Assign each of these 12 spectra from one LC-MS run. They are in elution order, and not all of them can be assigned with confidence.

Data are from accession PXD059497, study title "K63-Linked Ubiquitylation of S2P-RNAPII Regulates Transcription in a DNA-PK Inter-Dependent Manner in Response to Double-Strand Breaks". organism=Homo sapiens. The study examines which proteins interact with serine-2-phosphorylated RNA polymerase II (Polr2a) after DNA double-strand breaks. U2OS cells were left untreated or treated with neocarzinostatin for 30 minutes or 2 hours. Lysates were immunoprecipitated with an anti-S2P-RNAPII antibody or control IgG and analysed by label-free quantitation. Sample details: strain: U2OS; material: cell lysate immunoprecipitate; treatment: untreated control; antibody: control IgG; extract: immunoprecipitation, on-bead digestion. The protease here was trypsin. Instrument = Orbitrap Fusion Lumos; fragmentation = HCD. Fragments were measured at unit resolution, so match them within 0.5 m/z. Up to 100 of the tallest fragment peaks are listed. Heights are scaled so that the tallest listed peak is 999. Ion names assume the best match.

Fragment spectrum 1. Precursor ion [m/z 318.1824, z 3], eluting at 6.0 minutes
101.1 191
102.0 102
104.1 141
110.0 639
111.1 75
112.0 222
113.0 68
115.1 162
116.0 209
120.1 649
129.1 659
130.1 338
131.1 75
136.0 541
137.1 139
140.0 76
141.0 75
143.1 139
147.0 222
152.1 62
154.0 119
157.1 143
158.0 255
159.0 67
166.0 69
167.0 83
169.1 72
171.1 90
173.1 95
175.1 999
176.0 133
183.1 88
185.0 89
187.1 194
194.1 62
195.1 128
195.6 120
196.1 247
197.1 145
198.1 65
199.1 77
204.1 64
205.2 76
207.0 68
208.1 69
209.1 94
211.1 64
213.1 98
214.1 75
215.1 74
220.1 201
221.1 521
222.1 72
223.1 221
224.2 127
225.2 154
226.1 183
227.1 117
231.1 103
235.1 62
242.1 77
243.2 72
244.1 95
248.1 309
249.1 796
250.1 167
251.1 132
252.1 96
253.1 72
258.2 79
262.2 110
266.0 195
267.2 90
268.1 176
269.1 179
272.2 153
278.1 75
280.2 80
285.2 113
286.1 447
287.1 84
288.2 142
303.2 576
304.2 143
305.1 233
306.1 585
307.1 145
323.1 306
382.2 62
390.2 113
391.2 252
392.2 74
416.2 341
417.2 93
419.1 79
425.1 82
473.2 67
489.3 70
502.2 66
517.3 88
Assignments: y1 +R = 175.1, y2 +Q = 303.2, y3 +L = 416.2, y4 +T = 517.3, b2 +QH = 266.0, b3 +G = 323.1, b5²⁺ +IT = 269.1, y1-H2O = 157.1, b2-H2O = 248.1, b2-NH3 = 249.1, b3-H2O = 305.1, b3-NH3 = 306.1, a1 = 101.1, imm. H = 110.0, y3 iso1 = 417.2
Interpretation: QHGITLQR [0.98]
Chemical formula: C40H69N15O12

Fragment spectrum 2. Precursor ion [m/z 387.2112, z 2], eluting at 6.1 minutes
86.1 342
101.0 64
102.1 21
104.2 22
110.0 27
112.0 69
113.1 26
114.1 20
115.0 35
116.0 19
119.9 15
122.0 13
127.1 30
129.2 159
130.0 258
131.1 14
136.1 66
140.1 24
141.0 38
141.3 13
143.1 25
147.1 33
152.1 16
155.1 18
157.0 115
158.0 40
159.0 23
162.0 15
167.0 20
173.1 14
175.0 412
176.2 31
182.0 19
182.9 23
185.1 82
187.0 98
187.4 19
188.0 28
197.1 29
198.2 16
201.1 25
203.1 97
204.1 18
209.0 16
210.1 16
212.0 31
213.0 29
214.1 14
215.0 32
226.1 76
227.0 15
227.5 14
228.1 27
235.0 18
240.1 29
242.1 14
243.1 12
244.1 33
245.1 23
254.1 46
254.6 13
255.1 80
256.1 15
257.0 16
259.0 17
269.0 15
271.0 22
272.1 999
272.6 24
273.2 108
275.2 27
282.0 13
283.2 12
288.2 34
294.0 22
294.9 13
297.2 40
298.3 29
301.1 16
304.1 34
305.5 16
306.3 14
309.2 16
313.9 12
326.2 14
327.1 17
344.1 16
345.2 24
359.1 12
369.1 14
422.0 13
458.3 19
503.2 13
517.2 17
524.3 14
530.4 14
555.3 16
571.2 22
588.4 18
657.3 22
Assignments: no ion series assigned
Interpretation: no confident match

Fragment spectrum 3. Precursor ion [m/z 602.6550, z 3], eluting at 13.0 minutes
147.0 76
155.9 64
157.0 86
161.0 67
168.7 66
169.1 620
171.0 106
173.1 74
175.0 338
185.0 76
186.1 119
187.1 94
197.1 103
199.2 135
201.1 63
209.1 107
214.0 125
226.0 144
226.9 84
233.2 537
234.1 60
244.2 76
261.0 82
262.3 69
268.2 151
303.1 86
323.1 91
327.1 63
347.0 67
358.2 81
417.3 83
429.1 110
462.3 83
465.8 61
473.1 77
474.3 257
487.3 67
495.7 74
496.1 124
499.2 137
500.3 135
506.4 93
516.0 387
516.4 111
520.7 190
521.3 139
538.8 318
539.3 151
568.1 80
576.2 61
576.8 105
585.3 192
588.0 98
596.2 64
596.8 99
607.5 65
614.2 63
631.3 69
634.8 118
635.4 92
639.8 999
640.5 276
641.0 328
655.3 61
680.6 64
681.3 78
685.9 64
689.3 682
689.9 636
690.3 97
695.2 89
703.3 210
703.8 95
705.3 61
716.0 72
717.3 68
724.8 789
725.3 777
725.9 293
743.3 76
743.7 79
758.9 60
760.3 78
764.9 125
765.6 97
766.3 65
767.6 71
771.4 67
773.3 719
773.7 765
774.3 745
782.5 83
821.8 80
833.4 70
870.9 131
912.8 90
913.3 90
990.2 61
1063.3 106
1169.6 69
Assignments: y1 +R = 175.0, y4 +LSS = 462.3, y7 +SKR = 833.4, y7²⁺ = 417.3, y8²⁺ +N = 474.3, y9²⁺ +E = 538.8, y11²⁺ +SD = 639.8, y12²⁺ +V = 689.3, y13²⁺ +A = 724.8, y14²⁺ +P = 773.7, b2 +FL = 261.0, b3 +P = 358.2, b4 +A = 429.1, b9²⁺ = 487.3, a2 = 233.2, y14³⁺ or b14³⁺ = 516.0
Interpretation: FLPAVSDENSKRLSSR [0.99]
Chemical formula: C77H128N24O26

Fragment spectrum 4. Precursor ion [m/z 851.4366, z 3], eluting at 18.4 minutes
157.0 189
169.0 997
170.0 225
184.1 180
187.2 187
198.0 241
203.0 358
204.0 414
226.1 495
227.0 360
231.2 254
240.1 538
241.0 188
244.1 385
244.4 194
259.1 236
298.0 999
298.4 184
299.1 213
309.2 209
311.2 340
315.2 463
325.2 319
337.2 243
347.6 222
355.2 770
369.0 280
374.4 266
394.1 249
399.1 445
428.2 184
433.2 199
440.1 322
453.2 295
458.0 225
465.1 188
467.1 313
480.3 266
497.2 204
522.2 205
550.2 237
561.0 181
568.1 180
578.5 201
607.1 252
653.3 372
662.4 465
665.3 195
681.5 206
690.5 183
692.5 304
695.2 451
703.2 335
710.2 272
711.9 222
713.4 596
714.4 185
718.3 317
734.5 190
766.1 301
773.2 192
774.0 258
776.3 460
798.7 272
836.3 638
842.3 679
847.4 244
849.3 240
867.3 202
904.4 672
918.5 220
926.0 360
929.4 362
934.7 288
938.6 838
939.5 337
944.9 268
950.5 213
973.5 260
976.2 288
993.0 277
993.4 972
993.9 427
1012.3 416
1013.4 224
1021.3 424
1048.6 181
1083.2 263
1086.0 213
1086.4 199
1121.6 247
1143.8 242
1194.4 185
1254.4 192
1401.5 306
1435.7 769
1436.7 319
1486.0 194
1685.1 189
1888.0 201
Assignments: y2 +PK = 244.1, y3 +A = 315.2, y7 = 713.4, y9 +PK = 938.6, y14 = 1435.7, y14²⁺ = 718.3, y15³⁺ +Q = 522.2, y19 = 1888.0, y19²⁺ = 944.9, y20²⁺ +P = 993.4, y20³⁺ = 662.4, y21²⁺ +G = 1021.3, y21³⁺ = 681.5, y22²⁺ +E = 1086.0, b4 = 311.2, b8 = 665.3, y2-H2O = 226.1, b19-H2O²⁺ = 847.4, b7-H2O or b13-H2O²⁺ = 550.2, b17-H2O²⁺ or a9 = 734.5, y23²⁺ or y11-NH3 = 1121.6, y7 iso1 = 714.4, y9 iso1 = 939.5, y14 iso1 = 1436.7
Interpretation: AAAPAEGPPGGIQPEAAEPKPTAEAPK [0.90]
Chemical formula: C112H178N30O38

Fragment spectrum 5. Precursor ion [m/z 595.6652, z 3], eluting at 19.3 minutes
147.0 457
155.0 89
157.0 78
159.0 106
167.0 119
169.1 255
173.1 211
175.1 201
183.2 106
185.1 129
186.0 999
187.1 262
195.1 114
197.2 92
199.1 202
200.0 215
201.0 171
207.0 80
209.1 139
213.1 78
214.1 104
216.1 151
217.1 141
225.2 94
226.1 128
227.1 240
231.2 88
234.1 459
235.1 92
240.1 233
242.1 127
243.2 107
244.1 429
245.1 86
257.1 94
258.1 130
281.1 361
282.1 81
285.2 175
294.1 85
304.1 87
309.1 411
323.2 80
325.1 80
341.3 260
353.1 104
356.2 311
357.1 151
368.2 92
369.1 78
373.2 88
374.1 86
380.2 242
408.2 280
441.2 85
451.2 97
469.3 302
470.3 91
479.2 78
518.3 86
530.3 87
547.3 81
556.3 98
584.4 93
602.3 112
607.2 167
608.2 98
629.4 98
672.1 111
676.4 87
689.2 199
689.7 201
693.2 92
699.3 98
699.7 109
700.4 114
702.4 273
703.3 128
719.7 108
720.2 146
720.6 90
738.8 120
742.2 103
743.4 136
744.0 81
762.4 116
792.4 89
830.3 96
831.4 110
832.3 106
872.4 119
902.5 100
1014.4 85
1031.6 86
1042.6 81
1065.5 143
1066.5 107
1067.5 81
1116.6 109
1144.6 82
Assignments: y1 +K = 147.0, y2 +S = 234.1, y7 = 831.4, y8 +A = 902.5, y9 +Y = 1065.5, y9³⁺ = 356.2, y13²⁺ = 738.8, b4 = 309.1, b5 +V = 408.2, b6 +A = 479.2, b6²⁺ = 240.1, b7 +Q = 607.2, b7²⁺ = 304.1, b13²⁺ = 676.4, y2-H2O = 216.1, y6-H2O = 700.4, b8-H2O = 702.4, a4 = 281.1, b4²⁺ or b3-NH3 = 155.0, b8-H2O iso1 = 703.3, y9 iso1 = 1066.5
Interpretation: GGGHVAQIYAIRQSISK [0.98]
Chemical formula: C78H129N25O23

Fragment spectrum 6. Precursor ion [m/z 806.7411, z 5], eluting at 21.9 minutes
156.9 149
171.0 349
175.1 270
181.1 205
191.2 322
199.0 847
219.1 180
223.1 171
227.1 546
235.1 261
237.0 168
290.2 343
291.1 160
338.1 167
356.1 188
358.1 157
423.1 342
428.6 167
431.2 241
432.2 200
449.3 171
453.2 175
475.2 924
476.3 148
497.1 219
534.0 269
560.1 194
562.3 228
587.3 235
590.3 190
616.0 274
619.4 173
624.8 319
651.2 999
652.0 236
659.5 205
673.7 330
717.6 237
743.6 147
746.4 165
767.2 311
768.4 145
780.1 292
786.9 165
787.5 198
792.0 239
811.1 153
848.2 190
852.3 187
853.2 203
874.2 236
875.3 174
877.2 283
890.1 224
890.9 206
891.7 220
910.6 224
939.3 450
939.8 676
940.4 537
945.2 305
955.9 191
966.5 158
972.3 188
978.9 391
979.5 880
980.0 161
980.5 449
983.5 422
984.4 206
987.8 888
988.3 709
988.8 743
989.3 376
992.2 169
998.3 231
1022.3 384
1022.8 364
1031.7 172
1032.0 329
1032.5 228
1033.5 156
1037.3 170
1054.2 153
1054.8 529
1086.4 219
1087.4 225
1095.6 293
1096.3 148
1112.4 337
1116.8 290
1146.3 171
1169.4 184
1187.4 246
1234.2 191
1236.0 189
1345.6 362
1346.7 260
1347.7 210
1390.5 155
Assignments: y1 +R = 175.1, y2 +Y = 338.1, y3 +H = 475.2, y4 +D = 590.3, y6 +YV = 852.3, y7 +M = 983.5, y9²⁺ +HQ = 624.8, y10 +P = 1345.6, y17²⁺ = 1031.7, y18²⁺ +Q = 1095.6, y26³⁺ = 1022.3, y27³⁺ +P = 1054.8, b2 +MS = 219.1, b22²⁺ = 1169.4, b5-H2O = 562.3, a2 = 191.2, b9 or y7-NH3 = 966.5, y3 iso1 = 476.3, y7 iso1 = 984.4, y10 iso1 = 1346.7
Interpretation: MSPTYSSDPESSDYGHVQSPPSC(+57.02)TSPHQMYVDHYR [0.99]
Chemical formula: C171H245N47O61S3

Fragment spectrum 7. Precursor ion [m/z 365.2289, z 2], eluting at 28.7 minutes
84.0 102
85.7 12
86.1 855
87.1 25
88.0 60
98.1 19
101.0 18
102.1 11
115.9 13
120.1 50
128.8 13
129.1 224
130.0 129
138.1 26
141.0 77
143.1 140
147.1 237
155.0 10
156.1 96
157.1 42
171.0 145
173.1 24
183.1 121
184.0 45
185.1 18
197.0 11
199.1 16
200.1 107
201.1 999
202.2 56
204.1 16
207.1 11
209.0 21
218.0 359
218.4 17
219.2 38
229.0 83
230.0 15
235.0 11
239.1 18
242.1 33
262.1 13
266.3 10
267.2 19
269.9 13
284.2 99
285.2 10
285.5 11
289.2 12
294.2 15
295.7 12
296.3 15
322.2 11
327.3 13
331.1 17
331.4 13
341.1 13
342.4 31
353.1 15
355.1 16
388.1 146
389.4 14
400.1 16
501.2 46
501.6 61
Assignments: y1 +K = 147.1, y2 +A = 218.0, y4 +GI = 388.1, y5 +I = 501.2, b2 +DL = 229.0, y1-H2O = 129.1, y2-H2O = 200.1, a1 = 88.0, a2 = 201.1, imm. L/I = 86.1
Interpretation: DLIGIAK [0.60]

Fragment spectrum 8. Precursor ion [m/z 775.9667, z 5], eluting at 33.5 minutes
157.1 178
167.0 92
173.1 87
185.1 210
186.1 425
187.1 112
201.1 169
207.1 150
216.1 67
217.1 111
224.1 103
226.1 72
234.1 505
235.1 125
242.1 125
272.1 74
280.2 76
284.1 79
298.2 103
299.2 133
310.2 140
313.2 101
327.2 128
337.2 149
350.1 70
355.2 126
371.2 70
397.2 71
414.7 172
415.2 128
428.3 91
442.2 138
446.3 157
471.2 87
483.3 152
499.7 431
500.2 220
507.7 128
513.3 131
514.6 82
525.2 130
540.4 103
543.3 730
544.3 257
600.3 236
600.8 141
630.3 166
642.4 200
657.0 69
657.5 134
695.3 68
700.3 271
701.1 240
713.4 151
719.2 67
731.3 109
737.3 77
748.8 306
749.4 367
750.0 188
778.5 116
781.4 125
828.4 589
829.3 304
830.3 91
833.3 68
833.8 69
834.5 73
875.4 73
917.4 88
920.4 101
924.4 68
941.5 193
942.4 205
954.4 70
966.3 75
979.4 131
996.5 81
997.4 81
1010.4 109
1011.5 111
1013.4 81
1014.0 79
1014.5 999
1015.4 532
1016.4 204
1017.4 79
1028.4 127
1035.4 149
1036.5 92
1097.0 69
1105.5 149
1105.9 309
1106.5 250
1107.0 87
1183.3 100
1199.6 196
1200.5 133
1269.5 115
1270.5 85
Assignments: y2 +SK = 234.1, y4 +PD = 446.3, y5 +P = 543.3, y5²⁺ = 272.1, y6 +S = 630.3, y7 +T = 731.3, y9 +GE = 917.4, y10 +P = 1014.5, y10²⁺ = 507.7, y12 +GK = 1199.6, y12²⁺ = 600.3, y13²⁺ +L = 657.0, y14²⁺ +S = 700.3, y15²⁺ +P = 749.4, y19²⁺ = 942.4, b2 +SP = 185.1, b3 +K = 313.2, b4 +E = 442.2, b5 +A = 513.3, b6 +E = 642.4, b7 +A = 713.4, b8 +D = 828.4, b8²⁺ = 414.7, b9 +L = 941.5, b9²⁺ = 471.2, b10 +S = 1028.4, b20²⁺ = 1105.9, y2-H2O = 216.1, y2-NH3 = 217.1, b2-H2O = 167.0, b7-H2O = 695.3, b10-H2O = 1010.4, b10-NH3 = 1011.5, a2 or b3²⁺ = 157.1, b18²⁺ or y10-NH3 = 997.4, y5 iso1 = 544.3, b8 iso1 = 829.3, y10 iso1 = 1015.4, y12 iso1 = 1200.5
Interpretation: SPKEAEADLSFDSYHSTQTDLGPSLGKPGETSPPDSK [0.99]
Chemical formula: C166H255N43O64

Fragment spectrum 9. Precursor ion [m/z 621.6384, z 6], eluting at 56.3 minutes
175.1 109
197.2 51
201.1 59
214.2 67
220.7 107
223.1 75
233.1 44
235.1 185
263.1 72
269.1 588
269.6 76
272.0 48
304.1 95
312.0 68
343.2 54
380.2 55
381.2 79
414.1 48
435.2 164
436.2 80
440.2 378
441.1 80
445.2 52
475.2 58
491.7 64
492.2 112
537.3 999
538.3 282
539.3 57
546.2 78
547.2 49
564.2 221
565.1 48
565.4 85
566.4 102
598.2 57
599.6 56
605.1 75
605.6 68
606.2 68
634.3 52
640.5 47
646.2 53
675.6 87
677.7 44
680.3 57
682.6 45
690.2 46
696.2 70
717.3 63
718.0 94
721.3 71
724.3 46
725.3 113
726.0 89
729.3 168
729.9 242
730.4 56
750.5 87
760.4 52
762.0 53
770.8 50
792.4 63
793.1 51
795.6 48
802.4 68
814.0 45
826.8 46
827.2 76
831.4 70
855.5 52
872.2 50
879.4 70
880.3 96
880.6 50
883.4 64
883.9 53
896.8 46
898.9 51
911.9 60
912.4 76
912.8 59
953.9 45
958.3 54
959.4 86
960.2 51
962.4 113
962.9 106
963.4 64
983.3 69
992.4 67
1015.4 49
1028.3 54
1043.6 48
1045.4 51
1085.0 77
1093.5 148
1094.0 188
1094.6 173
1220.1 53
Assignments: y1 +R = 175.1, y2 +E = 304.1, y3 +M = 435.2, y4 +E = 564.2, y6 +PM = 792.4, y7 +S = 879.4, y7²⁺ = 440.2, y8 +L = 992.4, y9²⁺ +H = 565.4, y12²⁺ +ELS = 729.9, b4 = 492.2, b4-NH3 = 475.2, a2 = 214.2, y4 iso1 = 565.1
Interpretation: QLIHIEHQPNGGASVIHAYSNELSHLSPMEMER [0.99]
Chemical formula: C160H250N48O51S2

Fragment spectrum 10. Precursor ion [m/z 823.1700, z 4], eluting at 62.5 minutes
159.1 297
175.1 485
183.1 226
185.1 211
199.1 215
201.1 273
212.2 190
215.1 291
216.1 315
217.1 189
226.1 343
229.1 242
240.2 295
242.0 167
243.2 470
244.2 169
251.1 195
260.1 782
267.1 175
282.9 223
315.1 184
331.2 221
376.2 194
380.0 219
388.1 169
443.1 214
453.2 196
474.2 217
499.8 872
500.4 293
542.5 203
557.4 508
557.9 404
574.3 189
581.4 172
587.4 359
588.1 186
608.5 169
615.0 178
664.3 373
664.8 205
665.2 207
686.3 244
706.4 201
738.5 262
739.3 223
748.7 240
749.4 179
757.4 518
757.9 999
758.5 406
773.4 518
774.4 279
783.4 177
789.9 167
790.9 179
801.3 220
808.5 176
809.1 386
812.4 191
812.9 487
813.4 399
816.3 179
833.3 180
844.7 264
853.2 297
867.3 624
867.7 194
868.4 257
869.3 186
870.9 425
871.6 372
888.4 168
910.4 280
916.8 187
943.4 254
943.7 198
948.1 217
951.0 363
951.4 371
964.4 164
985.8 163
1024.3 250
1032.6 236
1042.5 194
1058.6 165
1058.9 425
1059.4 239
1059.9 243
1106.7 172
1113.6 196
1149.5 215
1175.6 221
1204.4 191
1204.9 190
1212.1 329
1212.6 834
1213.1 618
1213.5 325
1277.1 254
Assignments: y1 +R = 175.1, y2 +R = 331.2, y5 +NQL = 686.3, y8²⁺ +AKL = 499.8, y9 +D = 1113.6, y9²⁺ = 557.4, y10²⁺ +D = 615.0, y11²⁺ +V = 664.3, y12²⁺ +W = 757.4, y14²⁺ +VQ = 870.9, y15²⁺ +C(+57.02) = 951.4, y17²⁺ +SQ = 1058.9, y20²⁺ +PPL = 1212.6, b2 +MQ = 260.1, b6 = 738.5, b7 +E = 867.3, b8 +P = 964.4, b2-H2O = 242.0, imm. W = 159.1
Interpretation: MQLDLHEPPLSQC(+57.02)VQWVDDAKLNQLRR [0.99]
Chemical formula: C142H229N43O43S2

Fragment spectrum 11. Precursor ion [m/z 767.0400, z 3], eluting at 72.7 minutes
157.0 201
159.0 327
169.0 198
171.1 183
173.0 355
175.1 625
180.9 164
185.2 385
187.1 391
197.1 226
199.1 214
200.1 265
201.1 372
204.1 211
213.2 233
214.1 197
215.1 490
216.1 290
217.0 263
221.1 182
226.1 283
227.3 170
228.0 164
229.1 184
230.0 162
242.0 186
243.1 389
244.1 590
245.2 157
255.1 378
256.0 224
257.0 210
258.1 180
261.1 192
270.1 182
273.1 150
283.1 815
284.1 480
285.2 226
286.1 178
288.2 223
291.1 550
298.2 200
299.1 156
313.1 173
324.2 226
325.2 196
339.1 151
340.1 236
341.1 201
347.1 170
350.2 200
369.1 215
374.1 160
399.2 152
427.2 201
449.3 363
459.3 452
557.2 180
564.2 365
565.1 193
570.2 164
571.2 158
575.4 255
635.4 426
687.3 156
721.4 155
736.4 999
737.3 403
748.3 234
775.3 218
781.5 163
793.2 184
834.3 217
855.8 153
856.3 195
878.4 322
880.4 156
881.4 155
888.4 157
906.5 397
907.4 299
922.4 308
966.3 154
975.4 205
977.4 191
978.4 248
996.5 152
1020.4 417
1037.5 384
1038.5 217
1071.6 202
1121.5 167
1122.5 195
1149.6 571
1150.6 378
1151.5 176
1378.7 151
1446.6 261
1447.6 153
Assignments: no ion series assigned
Interpretation: none found

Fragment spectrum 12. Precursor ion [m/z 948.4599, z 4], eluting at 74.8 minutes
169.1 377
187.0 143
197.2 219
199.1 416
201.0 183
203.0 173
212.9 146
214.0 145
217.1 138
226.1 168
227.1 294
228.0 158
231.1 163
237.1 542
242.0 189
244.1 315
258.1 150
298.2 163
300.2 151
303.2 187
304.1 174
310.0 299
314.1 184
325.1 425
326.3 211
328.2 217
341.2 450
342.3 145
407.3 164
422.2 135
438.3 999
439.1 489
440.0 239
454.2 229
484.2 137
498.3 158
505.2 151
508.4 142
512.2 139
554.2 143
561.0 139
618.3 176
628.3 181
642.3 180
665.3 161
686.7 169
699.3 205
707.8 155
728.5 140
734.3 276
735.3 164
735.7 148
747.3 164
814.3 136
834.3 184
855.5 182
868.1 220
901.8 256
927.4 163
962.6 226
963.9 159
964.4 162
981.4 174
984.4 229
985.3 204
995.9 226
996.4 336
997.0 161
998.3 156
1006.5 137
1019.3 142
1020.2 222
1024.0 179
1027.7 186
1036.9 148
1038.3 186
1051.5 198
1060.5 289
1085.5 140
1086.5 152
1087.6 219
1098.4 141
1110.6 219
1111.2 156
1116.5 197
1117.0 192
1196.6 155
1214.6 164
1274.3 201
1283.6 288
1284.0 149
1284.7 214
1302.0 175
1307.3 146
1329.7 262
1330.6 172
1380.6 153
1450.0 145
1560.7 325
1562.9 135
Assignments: y7 = 834.3, y8 +K = 962.6, y10 +SF = 1196.6, y11 +S = 1283.6, y17²⁺ = 996.4, b2 +LL = 227.1, b4 +DR = 498.3, b7 +NQD = 855.5, b8 +E = 984.4, b9 +T = 1085.5, b10 +E = 1214.6, b11 +D = 1329.7, b11²⁺ = 665.3, a2 = 199.1, a3 = 314.1, y18²⁺ or y27³⁺ = 1060.5, b19²⁺ or y19²⁺ = 1116.5, b11 iso1 = 1330.6
Interpretation: LLDRNQDETEDTELQGMNEYLSSFKVAQYVVR [0.99]
Chemical formula: C163H256N44O58S